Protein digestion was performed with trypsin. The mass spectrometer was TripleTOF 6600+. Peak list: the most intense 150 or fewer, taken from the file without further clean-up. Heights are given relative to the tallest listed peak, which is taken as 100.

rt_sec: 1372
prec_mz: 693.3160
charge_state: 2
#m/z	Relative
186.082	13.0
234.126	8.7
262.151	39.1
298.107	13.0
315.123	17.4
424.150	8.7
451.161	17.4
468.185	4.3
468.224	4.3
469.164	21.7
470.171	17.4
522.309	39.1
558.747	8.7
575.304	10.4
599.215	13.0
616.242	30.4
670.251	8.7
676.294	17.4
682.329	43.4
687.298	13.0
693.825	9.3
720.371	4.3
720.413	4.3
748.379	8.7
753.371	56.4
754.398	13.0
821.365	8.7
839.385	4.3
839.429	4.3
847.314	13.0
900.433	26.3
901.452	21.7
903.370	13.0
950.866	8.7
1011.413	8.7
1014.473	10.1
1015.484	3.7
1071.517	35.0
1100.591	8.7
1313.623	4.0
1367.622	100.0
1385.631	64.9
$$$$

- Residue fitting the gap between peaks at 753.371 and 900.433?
  The spacing of 147.062 matches phenylalanine (F), whose residue mass is 147.068.

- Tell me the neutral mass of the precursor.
  1384.617 Da, obtained as 2 × (m/z − 1.00728).

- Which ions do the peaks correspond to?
  precursor at 1385.631, y(6) at 753.371, y(5) at 682.329, y(2) at 262.151, y(4) at 522.309, y(9) at 1071.517, b(6)-NH3 at 616.242, y(7) at 900.433, b(5)-NH3 at 469.164, b(3)-NH3 at 298.107, b(8)-NH3 at 847.314, y(8) at 1014.473, b(9) at 1011.413, b(5)-H2O at 468.185, y(8) iso1 at 1015.484

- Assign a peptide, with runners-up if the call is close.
  QGEGNFAC(+57.02)FISR (0.99)

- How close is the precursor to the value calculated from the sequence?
  m/z calculated: 693.3170. Resulting error: -1.4 ppm.

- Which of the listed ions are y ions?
  y2, y4, y5, y6, y7, y8 and y9.

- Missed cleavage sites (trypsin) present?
  Zero missed sites.